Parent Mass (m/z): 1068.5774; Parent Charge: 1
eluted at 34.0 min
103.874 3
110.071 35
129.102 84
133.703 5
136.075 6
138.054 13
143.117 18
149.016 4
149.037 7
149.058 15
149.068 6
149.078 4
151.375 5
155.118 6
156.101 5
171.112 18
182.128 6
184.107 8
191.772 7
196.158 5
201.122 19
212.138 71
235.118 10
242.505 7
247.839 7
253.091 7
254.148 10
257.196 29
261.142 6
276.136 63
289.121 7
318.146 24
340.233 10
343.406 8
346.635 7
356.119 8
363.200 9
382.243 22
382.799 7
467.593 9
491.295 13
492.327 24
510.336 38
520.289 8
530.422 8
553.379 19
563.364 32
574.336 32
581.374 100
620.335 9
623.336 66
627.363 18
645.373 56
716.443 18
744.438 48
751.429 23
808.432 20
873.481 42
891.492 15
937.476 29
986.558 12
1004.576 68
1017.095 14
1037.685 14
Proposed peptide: GLM(+15.99)KKAYEL (confidence 65%) or GIM(+15.99)KKAYEL (confidence 35%)
These differ only by I and L, which have the same mass.
Neutral mass: 1067.570 Da
Fragment annotation (best match):
103.874 3 [unassigned]
110.071 35 [unassigned]
129.102 84 [unassigned]
133.703 5 [unassigned]
136.075 6 [imm. Y]
138.054 13 [unassigned]
143.117 18 [a2]
149.016 4 [unassigned]
149.037 7 [unassigned]
149.058 15 [unassigned]
149.068 6 [unassigned]
149.078 4 [unassigned]
151.375 5 [unassigned]
155.118 6 [unassigned]
156.101 5 [unassigned]
171.112 18 [b2]
182.128 6 [unassigned]
184.107 8 [unassigned]
191.772 7 [unassigned]
196.158 5 [unassigned]
201.122 19 [unassigned]
212.138 71 [unassigned]
235.118 10 [unassigned]
242.505 7 [unassigned]
247.839 7 [unassigned]
253.091 7 [unassigned]
254.148 10 [b3-64]
257.196 29 [unassigned]
261.142 6 [y2]
276.136 63 [unassigned]
289.121 7 [unassigned]
318.146 24 [b3]
340.233 10 [unassigned]
343.406 8 [unassigned]
346.635 7 [unassigned]
356.119 8 [unassigned]
363.200 9 [int. KAY]
382.243 22 [b4-64]
382.799 7 [unassigned]
467.593 9 [unassigned]
491.295 13 [int. KKAY]
492.327 24 [unassigned]
510.336 38 [b5-64]
520.289 8 [unassigned]
530.422 8 [unassigned]
553.379 19 [unassigned]
563.364 32 [unassigned]
574.336 32 [b5]
581.374 100 [b6-64]
620.335 9 [unassigned]
623.336 66 [y5]
627.363 18 [b6-18]
645.373 56 [b6]
716.443 18 [unassigned]
744.438 48 [b7-64]
751.429 23 [y6]
808.432 20 [b7]
873.481 42 [b8-64]
891.492 15 [unassigned]
937.476 29 [b8]
986.558 12 [unassigned]
1004.576 68 [prec-64]
1017.095 14 [unassigned]
1037.685 14 [unassigned]

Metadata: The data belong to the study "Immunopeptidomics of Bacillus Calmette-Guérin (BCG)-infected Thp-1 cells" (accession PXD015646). Conditions of this sample: organism: Homo sapiens infected with Mycobacterium bovis BCG; strain: THP-1; material: macrophage-like cells (PMA-differentiated); treatment: infection with BCG-GFP; extract: HLA class I-bound peptides (W6/32 immunoprecipitation); fraction: pooled odd HPLC fractions. Protease: none. The mass spectrometer used for acquisition was Orbitrap Fusion Lumos.